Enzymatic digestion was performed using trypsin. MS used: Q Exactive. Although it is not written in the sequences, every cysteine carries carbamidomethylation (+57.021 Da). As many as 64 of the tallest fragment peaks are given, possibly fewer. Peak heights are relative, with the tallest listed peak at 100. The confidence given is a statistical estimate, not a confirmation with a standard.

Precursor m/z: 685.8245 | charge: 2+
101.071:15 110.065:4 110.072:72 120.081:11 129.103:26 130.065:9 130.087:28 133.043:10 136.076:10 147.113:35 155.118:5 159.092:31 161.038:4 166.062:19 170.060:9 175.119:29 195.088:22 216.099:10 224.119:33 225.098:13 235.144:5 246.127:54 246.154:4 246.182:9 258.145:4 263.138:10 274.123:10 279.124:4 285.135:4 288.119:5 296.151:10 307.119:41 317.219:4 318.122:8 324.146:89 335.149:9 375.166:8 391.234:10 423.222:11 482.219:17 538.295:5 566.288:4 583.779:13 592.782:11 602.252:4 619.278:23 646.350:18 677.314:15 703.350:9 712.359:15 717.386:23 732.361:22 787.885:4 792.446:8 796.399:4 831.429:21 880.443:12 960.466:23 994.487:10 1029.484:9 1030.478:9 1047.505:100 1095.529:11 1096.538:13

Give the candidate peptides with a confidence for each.
WHSEVLHFCR
Match confidence: 99%

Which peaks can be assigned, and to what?
110.072 Imm-H | 120.081 Imm-F | 133.043 Imm-C(cam) | 159.092 Imm-W | 175.119 y1 | 225.098 internal HS | 285.135 internal HF | 296.151 a2 | 318.122 y2-NH3 | 324.146 b2 | 335.149 y2 | 482.219 y3 | 583.779 y9-H2O 2+ | 592.782 y9 2+ | 602.252 y4-NH3 | 619.278 y4 | 677.314 p-NH3 2+ | 732.361 y5 | 831.429 y6 | 960.466 y7 | 1029.484 y8-H2O | 1030.478 y8-NH3 | 1047.505 y8

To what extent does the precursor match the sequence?
Error -0.4 ppm vs. calculated m/z 685.8248.

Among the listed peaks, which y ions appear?
y1, y2, y3, y4, y5, y6, y7, y8 and y9.

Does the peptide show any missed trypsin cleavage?
No missed sites.

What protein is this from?
Rho-type GTPase (rho-1, Q7RXU8), residues 100 to 109.